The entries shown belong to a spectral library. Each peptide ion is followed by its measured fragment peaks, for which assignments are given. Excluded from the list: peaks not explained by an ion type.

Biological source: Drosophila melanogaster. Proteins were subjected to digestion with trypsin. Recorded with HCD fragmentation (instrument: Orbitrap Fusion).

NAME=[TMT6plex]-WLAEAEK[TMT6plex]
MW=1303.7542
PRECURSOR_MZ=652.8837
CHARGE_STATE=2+
mass	Relative intensity	annotation
159.091	63	W immonium
230.170	1000	tag ion
376.275	430	y1
388.255	77	a1
416.250	182	b1
505.321	54	y2
529.335	84	b2
576.356	60	y3
600.373	58	b3
729.417	46	b4
776.435	107	y5
Confidence: high, 99%

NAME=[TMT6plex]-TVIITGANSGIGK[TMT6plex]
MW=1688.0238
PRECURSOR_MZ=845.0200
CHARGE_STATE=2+
mass	Relative intensity	annotation
230.170	824	tag ion
303.222	132	a1
331.217	570	b1
376.275	166	y1
402.291	182	a2
412.277	125	b2-H2O
430.286	926	b2
433.298	413	y2
515.377	163	a3
543.370	1000	b3
546.382	160	y3
603.405	178	y4
628.460	120	a4
656.455	369	b4
690.435	245	y5
757.503	167	b5
804.478	153	y6
814.524	98	b6
836.012	205	precursor-H2O++
885.567	109	b7
932.537	292	y8
999.611	128	b8
1033.586	569	y9
1146.667	424	y10
Confidence: high, 99%

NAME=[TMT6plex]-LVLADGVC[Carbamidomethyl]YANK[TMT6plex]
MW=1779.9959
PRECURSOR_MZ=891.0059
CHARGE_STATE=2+
mass	Relative intensity	annotation
133.043	43	C(cam) immonium
136.076	95	Y immonium
230.170	1000	tag ion
315.259	264	a1
324.102	36	int C[Carbamidomethyl]Y
343.254	487	b1
376.274	204	y1
414.328	99	a2
442.322	396	b2
473.293	31	y2-NH3
490.318	190	y2
527.412	42	a3
555.407	294	b3
561.356	160	y3
626.444	114	b4
724.420	146	y4
741.470	308	b5
798.492	130	b6
869.566	77	a7
884.450	180	y5
897.559	133	b7
1029.596	52	a8
1040.543	244	y7
1057.591	105	b8
1155.565	121	y8
1192.663	55	a9
1220.653	40	b9
1226.599	131	y9
1291.693	38	b10
1339.680	137	y10
1438.753	97	y11
Confidence: high, 99%

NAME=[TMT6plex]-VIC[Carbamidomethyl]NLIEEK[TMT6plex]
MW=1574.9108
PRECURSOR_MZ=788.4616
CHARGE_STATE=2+
mass	Relative intensity	annotation
230.170	1000	tag ion
301.243	185	a1
329.238	331	b1
376.275	617	y1
388.165	63	int IC[Carbamidomethyl]N
442.322	135	b2
501.250	40	int IC[Carbamidomethyl]NL
505.318	110	y2
602.353	55	b3
634.361	141	y3
688.402	32	a4
716.397	132	b4
747.445	85	y4
779.948	32	precursor-NH3++
801.486	85	a5
829.480	161	b5
860.528	47	y5
942.562	79	b6
974.572	51	y6
1071.606	94	b7
1134.603	114	y7
1200.651	42	b8
1247.681	105	y8
Confidence: high, 99%